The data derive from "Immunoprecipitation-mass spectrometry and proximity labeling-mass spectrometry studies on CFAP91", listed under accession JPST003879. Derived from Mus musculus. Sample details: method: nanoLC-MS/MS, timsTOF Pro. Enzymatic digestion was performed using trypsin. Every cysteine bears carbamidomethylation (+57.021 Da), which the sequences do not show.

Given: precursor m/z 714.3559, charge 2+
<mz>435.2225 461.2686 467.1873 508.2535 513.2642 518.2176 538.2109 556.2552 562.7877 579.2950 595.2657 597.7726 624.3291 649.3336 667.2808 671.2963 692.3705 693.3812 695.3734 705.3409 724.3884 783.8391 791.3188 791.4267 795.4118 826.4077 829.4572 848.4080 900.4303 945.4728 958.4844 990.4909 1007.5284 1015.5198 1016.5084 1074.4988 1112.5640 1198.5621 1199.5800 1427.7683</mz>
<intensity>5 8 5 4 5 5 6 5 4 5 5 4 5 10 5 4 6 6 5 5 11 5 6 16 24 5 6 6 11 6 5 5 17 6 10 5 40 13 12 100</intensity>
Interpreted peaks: 724.3884: y6; 795.4118: y7; 958.4844: y8; 1015.5198: y9; 508.2535: y9++; 1112.5640: y10; 1199.5800: y11; 705.3409: p-H2O++
ID: LDSPGYAAETYLK
Conf.: confident
Alternatives: none in contention
PTMs: none; Elemental formula: C65H98N14O22; Calculated monoisotopic mass: 1426.6980 Da; Precursor mass error: -0.5 ppm; From protein: Intraflagellar transport protein 122 homolog (Ift122, Q6NWV3); Protein's organism: Mus musculus